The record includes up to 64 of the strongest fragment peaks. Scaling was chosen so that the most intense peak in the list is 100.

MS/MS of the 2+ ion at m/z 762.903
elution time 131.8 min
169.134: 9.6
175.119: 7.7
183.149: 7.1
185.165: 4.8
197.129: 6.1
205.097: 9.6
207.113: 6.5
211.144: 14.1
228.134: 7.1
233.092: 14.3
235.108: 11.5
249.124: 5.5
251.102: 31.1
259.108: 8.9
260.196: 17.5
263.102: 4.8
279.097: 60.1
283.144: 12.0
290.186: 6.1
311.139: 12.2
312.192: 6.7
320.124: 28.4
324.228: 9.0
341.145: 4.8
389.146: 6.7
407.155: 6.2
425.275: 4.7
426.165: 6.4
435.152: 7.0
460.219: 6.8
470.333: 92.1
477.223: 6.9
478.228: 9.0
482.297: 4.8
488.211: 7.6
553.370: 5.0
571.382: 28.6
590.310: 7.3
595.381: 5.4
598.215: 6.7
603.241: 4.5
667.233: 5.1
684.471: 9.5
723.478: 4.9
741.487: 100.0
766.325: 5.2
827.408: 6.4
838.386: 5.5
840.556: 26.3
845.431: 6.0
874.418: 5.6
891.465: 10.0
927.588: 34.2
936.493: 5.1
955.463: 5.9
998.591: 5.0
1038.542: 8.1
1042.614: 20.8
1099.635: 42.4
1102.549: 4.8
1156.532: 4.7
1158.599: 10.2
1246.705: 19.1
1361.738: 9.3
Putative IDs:
- YDFGDSVGLTPLIK - secure, 99%
PTMs: none
Molecular formula: C71H109N15O22
Calculated mass: 1523.7872 Da
Matched intensity: 72%
Bonds covered: 11 of 13
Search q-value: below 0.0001
Residues whose order the peaks leave open: P11-L12, I13-K14
Peaks accounted for: {"183.149": "int. PL-CO", "205.097": "int. FG", "211.144": "int. PL", "235.108": "int. DF-CO", "251.102": "a2+", "260.196": "y2+", "263.102": "int. DF", "279.097": "b2+", "312.192": "int. LTP", "320.124": "int. DFG", "324.228": "int. PLI", "407.155": "int. FGDS", "425.275": "int. LTPL", "426.165": "b3+", "435.152": "int. DFGD", "470.333": "y4+", "553.370": "y5-H2O+", "571.382": "y5+", "598.215": "b5+", "667.233": "b6-H2O+", "684.471": "y6+", "723.478": "y7-H2O+", "741.487": "y7+", "840.556": "y8+", "927.588": "y9+", "1042.614": "y10+", "1099.635": "y11+", "1246.705": "y12+", "1361.738": "y13+"}

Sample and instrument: The sample was prepared from Aquifex aeolicus. Sample details: strain: VF5; material: cells; medium: SME mineral medium with H2/CO2 and thiosulfate; time: late exponential phase; extract: soluble fraction. Protein cleavage by trypsin. Acquisition details: instrument Q Exactive, fragmentation HCD.